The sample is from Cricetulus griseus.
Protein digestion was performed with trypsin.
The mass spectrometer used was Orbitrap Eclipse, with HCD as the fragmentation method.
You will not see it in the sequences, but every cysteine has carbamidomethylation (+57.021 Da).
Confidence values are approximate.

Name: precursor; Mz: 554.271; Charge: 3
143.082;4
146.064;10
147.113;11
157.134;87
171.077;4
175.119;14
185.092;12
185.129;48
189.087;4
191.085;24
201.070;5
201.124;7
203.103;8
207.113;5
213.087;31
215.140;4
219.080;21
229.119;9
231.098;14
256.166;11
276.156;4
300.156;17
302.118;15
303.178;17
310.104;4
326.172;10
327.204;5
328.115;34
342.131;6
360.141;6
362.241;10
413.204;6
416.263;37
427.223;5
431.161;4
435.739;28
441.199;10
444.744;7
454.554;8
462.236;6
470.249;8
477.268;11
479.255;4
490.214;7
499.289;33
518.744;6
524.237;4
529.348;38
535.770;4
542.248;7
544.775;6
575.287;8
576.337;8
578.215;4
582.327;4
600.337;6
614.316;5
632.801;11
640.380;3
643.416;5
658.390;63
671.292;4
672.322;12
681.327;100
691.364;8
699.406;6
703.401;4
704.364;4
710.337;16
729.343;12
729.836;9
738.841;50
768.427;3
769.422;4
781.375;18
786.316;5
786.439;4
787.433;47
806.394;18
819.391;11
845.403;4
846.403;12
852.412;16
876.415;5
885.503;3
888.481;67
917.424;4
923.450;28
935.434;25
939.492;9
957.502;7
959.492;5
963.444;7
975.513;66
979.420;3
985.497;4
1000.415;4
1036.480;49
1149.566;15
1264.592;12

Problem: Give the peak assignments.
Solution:
  147.113 y1
  362.241 y3
  477.268 y4
  576.337 y5
  691.364 y6
  806.394 y7
  935.434 y8
  1036.480 y9
  518.744 y9^2
  1149.566 y10
  575.287 y10^2
  1264.592 y11
  632.801 y11^2
  681.327 y12^2
  454.554 y12^3
  738.841 y13^2
  185.129 b2
  300.156 b3
  917.424 y8-H2O
  672.322 y12-H2O^2
  729.836 y13-H2O^2
  157.134 a2
  326.172 int LDP
  328.115 int DPD
  427.223 int PDLT
  441.199 int LDPD
  671.292 int PDLTED

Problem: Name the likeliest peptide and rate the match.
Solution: ALDPDLTEDDVDSKK
How sure: very high, 99%
Close rivals: n/a
Probably co-isolated: MSTEEIIQR/2 at m/z 553.78, with y1 175.119, b2 219.080, y2 303.178, y3 416.263, y4 529.348, b5 578.215, y5 658.390, y6 787.433, y7 888.481, y8 975.513